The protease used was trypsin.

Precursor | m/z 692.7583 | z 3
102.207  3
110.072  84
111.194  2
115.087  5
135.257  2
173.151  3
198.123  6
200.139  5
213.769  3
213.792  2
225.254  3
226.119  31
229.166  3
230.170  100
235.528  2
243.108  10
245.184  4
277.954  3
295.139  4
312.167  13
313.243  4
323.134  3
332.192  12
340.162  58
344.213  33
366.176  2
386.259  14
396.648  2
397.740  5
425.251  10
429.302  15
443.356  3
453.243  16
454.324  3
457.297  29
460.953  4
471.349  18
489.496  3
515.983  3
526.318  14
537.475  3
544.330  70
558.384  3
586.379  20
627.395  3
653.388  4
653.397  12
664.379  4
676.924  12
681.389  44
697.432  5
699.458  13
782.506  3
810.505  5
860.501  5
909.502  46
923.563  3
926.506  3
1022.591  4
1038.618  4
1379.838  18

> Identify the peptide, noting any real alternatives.
(+229.16)-NISHLDLK(+229.16)PQNILL (0.99)

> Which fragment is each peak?
110.072 -> H immonium, 198.123 -> int PQ-CO, 226.119 -> int PQ, 230.170 -> intact tag, 243.108 -> int QN, 245.184 -> y2+, 332.192 -> b4-H2O++, 340.162 -> int PQN, 344.213 -> b1+, 366.176 -> int HLD, 397.740 -> b5++, 429.302 -> a2+, 443.356 -> int LK(+229.16)-CO, 453.243 -> int PQNI, 457.297 -> b2+, 471.349 -> int LK(+229.16), 526.318 -> b3-H2O+, 544.330 -> b3+, 586.379 -> int DLK(+229.16), 653.397 -> a4+, 681.389 -> b4+, 697.432 -> y6+, 699.458 -> int LDLK(+229.16), 909.502 -> b6+, 1022.591 -> b7+, 1379.838 -> b8+

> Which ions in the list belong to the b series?
b1, b2, b3, b4, b5, b6, b7 and b8.

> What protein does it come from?
Serine/threonine-protein kinase ULK3 (ULK3, Q6PHR2), residues 132 to 145.